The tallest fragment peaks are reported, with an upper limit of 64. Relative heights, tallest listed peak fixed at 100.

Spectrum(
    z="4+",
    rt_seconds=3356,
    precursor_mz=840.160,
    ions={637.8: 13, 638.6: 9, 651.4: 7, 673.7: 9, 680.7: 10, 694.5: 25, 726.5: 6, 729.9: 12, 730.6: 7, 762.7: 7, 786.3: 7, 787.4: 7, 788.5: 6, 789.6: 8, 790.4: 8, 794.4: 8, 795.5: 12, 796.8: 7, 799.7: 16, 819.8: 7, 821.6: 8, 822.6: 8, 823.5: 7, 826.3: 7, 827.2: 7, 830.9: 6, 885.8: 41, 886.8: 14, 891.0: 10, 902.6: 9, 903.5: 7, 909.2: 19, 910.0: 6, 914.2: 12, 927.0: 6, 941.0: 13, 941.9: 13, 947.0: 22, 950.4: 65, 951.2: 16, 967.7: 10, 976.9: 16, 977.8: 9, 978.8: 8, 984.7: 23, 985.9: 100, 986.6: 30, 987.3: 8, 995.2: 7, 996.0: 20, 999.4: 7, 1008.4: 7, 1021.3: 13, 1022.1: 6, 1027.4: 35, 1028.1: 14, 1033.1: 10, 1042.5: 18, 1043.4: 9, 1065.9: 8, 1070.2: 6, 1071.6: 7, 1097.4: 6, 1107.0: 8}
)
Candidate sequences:
#1 YNQLLRIEDQ[Deamidated]LAETAQ[Deamidated]YHGINSFYNLNK (15%)
#2 YN[Deamidated]QLLRIEDQLAETAQ[Deamidated]YHGINSFYNLNK (10%)
#3 YNQLLRIEDQ[Deamidated]LAETAQYHGINSFYN[Deamidated]LNK (10%)
#4 YNQLLRIEDQ[Deamidated]LAETAQYHGINSFYNLN[Deamidated]K (10%)
The peaks do not settle the modification site.
Neutral mass: 3356.611 Da
Fragment assignments, assuming the first: b10^2 637.8, y5 651.4, b11^2 694.5, b12^2 729.9, b13^2 794.4, y15^2 or y7 885.8, y16^2 950.4, y17^2 985.9, y8 999.4, y18^2 1042.5, y19^2 1107.0

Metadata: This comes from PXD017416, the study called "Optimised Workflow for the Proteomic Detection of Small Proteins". organism=Bacillus subtilis subsp. subtilis str. 168. Recorded for this sample: strain: 168 trp+; material: cells (intracellular proteins); extract: Arg-C digest; method: LTQ Orbitrap Elite, CID. Fragmentation type: CID. Low-resolution MS/MS; allow 0.5 m/z on fragment masses.